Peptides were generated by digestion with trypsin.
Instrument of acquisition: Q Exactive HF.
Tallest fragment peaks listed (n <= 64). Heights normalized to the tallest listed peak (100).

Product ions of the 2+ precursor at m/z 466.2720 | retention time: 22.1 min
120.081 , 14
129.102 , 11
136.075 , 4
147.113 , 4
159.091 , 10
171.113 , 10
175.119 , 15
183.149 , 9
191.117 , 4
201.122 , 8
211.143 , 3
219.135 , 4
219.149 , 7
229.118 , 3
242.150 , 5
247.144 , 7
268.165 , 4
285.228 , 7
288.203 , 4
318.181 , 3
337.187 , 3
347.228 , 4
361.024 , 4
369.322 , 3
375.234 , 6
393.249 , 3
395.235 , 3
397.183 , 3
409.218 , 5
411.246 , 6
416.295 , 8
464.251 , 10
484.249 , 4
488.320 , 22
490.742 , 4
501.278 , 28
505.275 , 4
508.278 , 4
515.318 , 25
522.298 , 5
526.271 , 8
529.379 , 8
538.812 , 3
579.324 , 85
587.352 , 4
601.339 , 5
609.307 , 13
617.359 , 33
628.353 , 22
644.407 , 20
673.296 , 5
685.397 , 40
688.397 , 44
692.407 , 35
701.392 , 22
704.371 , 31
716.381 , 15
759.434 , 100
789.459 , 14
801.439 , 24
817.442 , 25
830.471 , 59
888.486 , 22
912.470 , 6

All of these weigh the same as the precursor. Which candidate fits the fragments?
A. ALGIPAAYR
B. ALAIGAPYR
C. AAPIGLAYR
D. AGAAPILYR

C
Count the b and y ions that match: 3 for A, 1 for B, 7 for C and 1 for D.

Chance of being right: 0.99
Ions assigned: 579.32 is y5; 692.41 is y6; 175.12 is y1; 789.46 is y7; 409.22 is y3; 522.30 is y4; 136.08 is imm. Y; 505.28 is y4-NH3; 395.24 is y7^2+